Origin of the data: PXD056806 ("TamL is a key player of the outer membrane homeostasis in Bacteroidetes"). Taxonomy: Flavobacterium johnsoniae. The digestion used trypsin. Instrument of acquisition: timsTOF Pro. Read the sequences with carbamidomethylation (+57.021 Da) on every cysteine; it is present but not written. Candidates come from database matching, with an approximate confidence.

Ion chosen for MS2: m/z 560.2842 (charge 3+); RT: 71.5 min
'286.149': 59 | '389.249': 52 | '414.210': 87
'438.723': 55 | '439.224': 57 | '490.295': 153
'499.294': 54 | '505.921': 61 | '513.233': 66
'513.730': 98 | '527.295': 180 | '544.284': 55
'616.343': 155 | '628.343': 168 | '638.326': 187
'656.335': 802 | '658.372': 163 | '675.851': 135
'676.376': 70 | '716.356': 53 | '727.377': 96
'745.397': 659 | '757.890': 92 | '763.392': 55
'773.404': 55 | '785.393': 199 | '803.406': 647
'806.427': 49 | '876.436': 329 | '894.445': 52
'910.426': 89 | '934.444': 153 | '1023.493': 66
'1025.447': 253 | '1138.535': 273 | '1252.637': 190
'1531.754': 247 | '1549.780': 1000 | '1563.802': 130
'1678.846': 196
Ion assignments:
1549.780	y12+
656.335	b5+
745.397	y6+
803.406	b6+
876.436	y7+
1531.754	y12-H2O+
785.393	b6-H2O+
638.326	b5-H2O+
527.295	b4+
628.343	a5+
658.372	y5-H2O+
934.444	b7+
490.295	y4+
727.377	y6-H2O+
414.210	b3+
676.376	y5+
1023.493	y8+
286.149	b2+
439.224	y7++ M+1
438.723	y7++
499.294	a4+
389.249	y3+
Proposed peptides: {"ERQIEFMS[Dehydrated]WTTLR": "90%"}
Modified residues: dehydration on S8; Chemical formula: C75H115N21O21S; Monoisotopic mass: 1677.8297 Da; Bonds covered: 10 of 12; Residues the ladder does not order: T11-R13